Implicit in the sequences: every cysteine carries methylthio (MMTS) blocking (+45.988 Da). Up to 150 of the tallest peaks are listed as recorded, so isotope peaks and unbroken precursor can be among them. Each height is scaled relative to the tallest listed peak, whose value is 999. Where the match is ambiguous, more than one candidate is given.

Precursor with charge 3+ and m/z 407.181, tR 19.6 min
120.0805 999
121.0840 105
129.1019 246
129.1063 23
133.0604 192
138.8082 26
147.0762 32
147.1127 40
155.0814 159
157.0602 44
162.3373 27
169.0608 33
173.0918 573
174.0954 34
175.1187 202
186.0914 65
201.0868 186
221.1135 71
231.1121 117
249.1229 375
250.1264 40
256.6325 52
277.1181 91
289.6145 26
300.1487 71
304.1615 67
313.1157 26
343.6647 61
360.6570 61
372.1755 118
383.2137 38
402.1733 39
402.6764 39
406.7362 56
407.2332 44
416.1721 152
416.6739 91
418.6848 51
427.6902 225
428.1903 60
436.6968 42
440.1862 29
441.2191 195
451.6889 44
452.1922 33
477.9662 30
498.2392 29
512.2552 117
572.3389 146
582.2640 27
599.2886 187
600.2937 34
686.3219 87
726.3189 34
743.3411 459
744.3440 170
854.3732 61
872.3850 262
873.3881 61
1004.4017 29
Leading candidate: AEFEGSSAHER
ID confidence: very strong, 99%
Chemical formula: C50H74N16O20 | Calculated monoisotopic mass: 1218.5265 Da | Intensity explained: 72% | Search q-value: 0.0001 | Neutral mass: 1218.521 Da | Stretches of unproven order: A1-E2
Peak labels: 120.0805: Imm-F | 121.0840: Imm-F isotope | 173.0918: a2 | 174.0954: a2 isotope | 175.1187: y1 | 201.0868: b2 | 221.1135: y3^2+ | 249.1229: internal EF-CO | 250.1264: internal EF-CO isotope | 256.6325: y4^2+ | 277.1181: internal EF | 300.1487: y5^2+ | 304.1615: y2 | 343.6647: y6^2+ | 372.1755: y7^2+ | 427.6902: y8-H2O^2+ | 428.1903: y8-H2O^2+ isotope | 436.6968: y8^2+ | 441.2191: y3 | 512.2552: y4 | 582.2640: y5-NH3 | 599.2886: y5 | 600.2937: y5 isotope | 686.3219: y6 | 726.3189: y7-NH3 | 743.3411: y7 | 744.3440: y7 isotope | 854.3732: y8-H2O | 872.3850: y8 | 873.3881: y8 isotope

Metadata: Sample species: Marchantia polymorpha. The digesting enzyme was trypsin. Recorded with HCD fragmentation (instrument: Orbitrap Exploris 480).